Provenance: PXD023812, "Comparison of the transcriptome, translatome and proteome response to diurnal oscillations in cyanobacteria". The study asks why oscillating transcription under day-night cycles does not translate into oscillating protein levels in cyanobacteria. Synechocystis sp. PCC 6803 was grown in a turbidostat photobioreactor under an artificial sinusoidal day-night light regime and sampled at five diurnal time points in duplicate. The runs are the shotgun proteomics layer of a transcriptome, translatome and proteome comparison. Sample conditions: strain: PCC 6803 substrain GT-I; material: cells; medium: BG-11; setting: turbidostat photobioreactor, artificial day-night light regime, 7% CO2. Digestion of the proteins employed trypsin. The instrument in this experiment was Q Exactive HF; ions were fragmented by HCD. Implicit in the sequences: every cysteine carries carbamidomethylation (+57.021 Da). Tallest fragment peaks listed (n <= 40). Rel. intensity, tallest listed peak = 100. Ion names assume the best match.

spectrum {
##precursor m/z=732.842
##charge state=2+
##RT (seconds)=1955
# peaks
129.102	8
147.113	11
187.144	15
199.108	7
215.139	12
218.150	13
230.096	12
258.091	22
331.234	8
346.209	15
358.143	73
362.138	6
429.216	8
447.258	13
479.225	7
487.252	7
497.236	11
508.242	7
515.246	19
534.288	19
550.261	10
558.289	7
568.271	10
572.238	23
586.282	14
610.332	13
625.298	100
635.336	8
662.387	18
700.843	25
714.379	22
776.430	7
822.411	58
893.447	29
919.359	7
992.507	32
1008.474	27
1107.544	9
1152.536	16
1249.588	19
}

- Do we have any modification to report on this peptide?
  Yes: cyclisation to pyroglutamate on the N-terminus and oxidation on M3.

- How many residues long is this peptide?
  Peptide length = 13 residues.

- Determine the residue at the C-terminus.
  That is lysine (K).

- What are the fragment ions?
  358.143: b3+
822.411: y7+
893.447: y8+
1008.474: y9+
700.843: prec-CH4SO++
572.238: b5+
610.332: y5+
147.113: y1+
1107.544: y10+
129.102: y1-H2O+
508.242: b5-CH4SO+
362.138: int(M[+15.9949]VD)

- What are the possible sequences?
  [-17.0265]-QVM[+15.9949]VDAPDYSGRK
Estimated probability: 0.99
Next best: none close

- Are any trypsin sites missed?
  The number of missed sites is 1: after R12.

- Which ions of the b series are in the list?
  b3 and b5.

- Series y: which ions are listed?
  y1, y5, y7, y8, y9 and y10.

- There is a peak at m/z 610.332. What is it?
  That peak, m/z 610.332, is y5+: the last 5 residues (YSGRK), charge 1+.